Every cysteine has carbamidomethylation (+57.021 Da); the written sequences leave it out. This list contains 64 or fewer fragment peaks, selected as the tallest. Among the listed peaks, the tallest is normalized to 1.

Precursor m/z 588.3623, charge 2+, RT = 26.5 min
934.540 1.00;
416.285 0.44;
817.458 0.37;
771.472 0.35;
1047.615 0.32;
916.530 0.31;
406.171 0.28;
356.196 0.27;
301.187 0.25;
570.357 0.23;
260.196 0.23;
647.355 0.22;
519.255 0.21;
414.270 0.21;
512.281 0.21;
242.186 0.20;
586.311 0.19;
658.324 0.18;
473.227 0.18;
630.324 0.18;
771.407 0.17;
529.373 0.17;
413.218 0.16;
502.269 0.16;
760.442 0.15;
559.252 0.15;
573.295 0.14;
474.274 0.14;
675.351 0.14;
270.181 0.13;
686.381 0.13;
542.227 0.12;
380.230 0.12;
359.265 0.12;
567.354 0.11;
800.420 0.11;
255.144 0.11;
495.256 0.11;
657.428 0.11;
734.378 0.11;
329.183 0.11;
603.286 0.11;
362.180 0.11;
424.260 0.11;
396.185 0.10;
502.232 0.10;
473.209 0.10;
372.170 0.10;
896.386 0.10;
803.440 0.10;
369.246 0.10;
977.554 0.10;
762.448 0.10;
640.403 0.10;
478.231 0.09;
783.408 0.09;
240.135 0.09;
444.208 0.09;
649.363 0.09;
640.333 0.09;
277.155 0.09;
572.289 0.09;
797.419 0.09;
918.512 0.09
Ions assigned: 260.196 = y2 +IK | 359.265 = y3 +V | 416.285 = y4 +G | 529.373 = y5 +L | 657.428 = y6 +Q | 771.472 = y7 +N | 934.540 = y8 +Y | 1047.615 = y9 +I | 242.186 = b2 +KI | 647.355 = b5 +YNQ | 760.442 = b6 +L | 817.458 = b7 +G | 916.530 = b8 +V | 640.403 = y6-NH3 | 502.269 = b4-NH3 | 630.324 = b5-NH3 | 800.420 = b7-NH3 | 270.181 = internal-LGV | 277.155 = internal-IY | 356.196 = internal-NQL | 406.171 = internal-YNQ | 413.218 = internal-NQLG | 519.255 = internal-IYNQ
Proposed sequence: KIYNQLGVIK
Reliability: almost certain
Theoretical neutral mass: 1174.7074 Da; Precursor mass error: +2.3 ppm; Matched intensity: 52%; Measured neutral mass: 1174.710 Da; Residues the ladder does not order: I9-K10

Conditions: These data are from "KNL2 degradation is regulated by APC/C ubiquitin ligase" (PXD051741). Sampled organism(s): Arabidopsis thaliana. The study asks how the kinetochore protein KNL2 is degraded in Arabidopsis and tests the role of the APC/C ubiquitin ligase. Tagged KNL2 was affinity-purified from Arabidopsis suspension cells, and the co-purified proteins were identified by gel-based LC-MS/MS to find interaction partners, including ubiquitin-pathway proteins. Proteolysis: trypsin. Acquisition was done on maXis.